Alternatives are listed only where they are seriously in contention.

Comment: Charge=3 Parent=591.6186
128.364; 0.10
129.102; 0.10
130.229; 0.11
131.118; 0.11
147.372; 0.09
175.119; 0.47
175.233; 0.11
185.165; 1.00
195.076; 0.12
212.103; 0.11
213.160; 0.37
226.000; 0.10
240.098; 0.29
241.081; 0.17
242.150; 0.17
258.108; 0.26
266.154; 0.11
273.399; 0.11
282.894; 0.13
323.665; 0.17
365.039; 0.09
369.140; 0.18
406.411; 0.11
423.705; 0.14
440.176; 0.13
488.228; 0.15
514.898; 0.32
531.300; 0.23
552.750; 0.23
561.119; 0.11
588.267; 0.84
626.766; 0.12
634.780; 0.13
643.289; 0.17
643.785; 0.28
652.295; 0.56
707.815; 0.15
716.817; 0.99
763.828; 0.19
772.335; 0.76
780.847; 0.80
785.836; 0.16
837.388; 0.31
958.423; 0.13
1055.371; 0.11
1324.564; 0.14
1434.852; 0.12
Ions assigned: 175.119: y1 +R, 531.300: y4 +RAE, 266.154: y4^2+, 323.665: y5^2+ +D, 423.705: y7^2+ +AE, 488.228: y8^2+ +E, 552.750: y9^2+ +E, 588.267: y10^2+ +A, 652.295: y11^2+ +Q, 716.817: y12^2+ +E, 780.847: y13^2+ +Q, 837.388: y14^2+ +L, 213.160: b2 +VL, 958.423: y8-NH3, 643.289: y11-H2O^2+, 643.785: y11-NH3^2+, 707.815: y12-H2O^2+, 772.335: y13-NH3^2+, 185.165: a2, 240.098: QE-H2O internal, 242.150: LQ internal, 258.108: QE internal
Best match: VLQEQAEEAEDRAER (99%)
Mods: none | Formula: C71H117N23O30 | Theoretical neutral mass: 1771.8337 Da | Backbone bonds with an ion: 11 of 14 | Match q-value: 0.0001 | From protein: Tropomyosin alpha-3 chain-like (LOC115581997, A0A671UX99) | Protein positions: 17-31 | Taxon: Sparus aurata

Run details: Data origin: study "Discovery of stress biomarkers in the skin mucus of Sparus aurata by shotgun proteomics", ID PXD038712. The sample originates from Sparus aurata. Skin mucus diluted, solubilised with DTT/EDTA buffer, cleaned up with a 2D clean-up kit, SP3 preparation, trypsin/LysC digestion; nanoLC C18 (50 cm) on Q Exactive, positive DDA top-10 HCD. Conditions of this sample: material: skin mucus; treatment: hypoxia. The peptides come from proteins digested with trypsin. Spectra from Q Exactive.